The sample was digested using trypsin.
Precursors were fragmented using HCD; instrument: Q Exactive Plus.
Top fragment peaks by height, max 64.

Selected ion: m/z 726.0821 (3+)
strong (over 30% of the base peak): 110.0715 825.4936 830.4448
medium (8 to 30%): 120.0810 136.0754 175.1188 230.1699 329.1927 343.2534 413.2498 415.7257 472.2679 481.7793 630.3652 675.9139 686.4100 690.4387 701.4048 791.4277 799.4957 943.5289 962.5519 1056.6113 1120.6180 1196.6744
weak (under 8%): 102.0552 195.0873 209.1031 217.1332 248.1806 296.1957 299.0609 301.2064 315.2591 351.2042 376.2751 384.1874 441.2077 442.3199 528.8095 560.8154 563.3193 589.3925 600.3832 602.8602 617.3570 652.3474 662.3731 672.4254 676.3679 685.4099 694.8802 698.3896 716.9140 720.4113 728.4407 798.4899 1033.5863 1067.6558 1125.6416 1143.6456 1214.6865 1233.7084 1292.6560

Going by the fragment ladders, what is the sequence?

The precursor's neutral mass is 2175.224 Da, given m/z 726.0821 and charge 3+.

The y ladder begins at 19.018 (water plus a proton) and is read from the C-terminus:
y1 175.1188: +156.1010 = R
y? 600.3832: +425.2644 = an unresolved gap
y? 728.4407: +128.0575 = Q
y? 825.4936: +97.0529 = P
y? 962.5519: +137.0583 = H
y? 1033.5863: +71.0344 = A
y? 1120.6180: +87.0317 = S
y? 1233.7084: +113.0904 = L/I
Going from the last y ion to the whole peptide (MH+): 942.52 = an unresolved gap

Here is the b series, read from the N-terminus and starting from a proton (1.007):
b1 343.2534: +342.2461 = L/I with the terminal +229.16
b? 630.3652: +287.1118 = perhaps T + W (order unknown)
b? 701.4048: +71.0396 = A
b? 830.4448: +129.0400 = E
b? 943.5289: +113.0841 = L/I
b? 1056.6113: +113.0824 = L/I
b? 1143.6456: +87.0343 = S
b? 1214.6865: +71.0409 = A

Partial sequence: [TMT6plex]-L[287.1118]AELLSAHPQ[425.2644]R. L stands for leucine or isoleucine, which have the same mass.

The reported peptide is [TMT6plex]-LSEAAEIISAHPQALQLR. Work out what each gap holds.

287.1118: SEA, 287.112 by calculation
425.2644: ALQL, 425.264 by calculation
The peptide's calculated mass is 2175.221 Da.

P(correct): 99%
Fragment matches:
* 175.1188 = y1 +R
* 600.3832 = y5
* 728.4407 = y6 +Q
* 825.4936 = y7 +P
* 413.2498 = y7++
* 962.5519 = y8 +H
* 481.7793 = y8++
* 1033.5863 = y9 +A
* 1120.6180 = y10 +S
* 560.8154 = y10++
* 1233.7084 = y11 +I
* 617.3570 = y11++
* 343.2534 = b1 +[TMT6plex]-L
* 630.3652 = b4 +SEA
* 701.4048 = b5 +A
* 830.4448 = b6 +E
* 943.5289 = b7 +I
* 1056.6113 = b8 +I
* 1143.6456 = b9 +S
* 1214.6865 = b10 +A
* 676.3679 = b11++ +H
* 1125.6416 = b9-H2O
* 1196.6744 = b10-H2O
* 315.2591 = a1
* 720.4113 = p-NH3+++
* 209.1031 = AH internal
* 102.0552 = imm E
* 110.0715 = imm H
* 230.1699 = intact tag